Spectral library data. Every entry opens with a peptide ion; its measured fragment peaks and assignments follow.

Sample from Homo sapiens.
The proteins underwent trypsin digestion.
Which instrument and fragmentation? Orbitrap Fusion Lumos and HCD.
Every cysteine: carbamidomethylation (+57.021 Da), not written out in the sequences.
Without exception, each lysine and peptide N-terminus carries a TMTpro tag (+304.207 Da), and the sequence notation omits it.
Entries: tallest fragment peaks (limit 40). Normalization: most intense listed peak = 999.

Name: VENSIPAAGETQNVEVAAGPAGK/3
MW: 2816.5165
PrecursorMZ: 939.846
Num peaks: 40
178.407 249
240.134 49 int(PAA)
297.155 38 int(PAAG)
338.719 75 y4++
344.156 37 int(TQN)
404.283 76 b1
426.198 103 int(PAAGE)
451.320 85 y1
508.342 197 y2
509.235 45
527.246 40 int(PAAGET)
533.326 35 b2
579.379 72 y3
647.369 67 b3
655.305 60
676.431 507 y4
716.391 62 b4-H2O
733.453 551 y5
734.401 248 b4
769.347 94
804.490 250 y6
808.416 35
808.917 67
819.490 130 a5
829.474 176 b5-H2O
847.484 999 b5
857.950 105 y15-NH3++
858.452 129 y15-NH3++ iso1
868.415 97
875.527 215 y7
974.595 71 y8
980.434 46
997.458 72
1015.574 149 b7
1086.612 153 b8
1103.637 97 y9
1143.633 37 b9
1272.676 106 b10
1373.724 48 b11
1501.781 39 b12
How sure: secure, 99%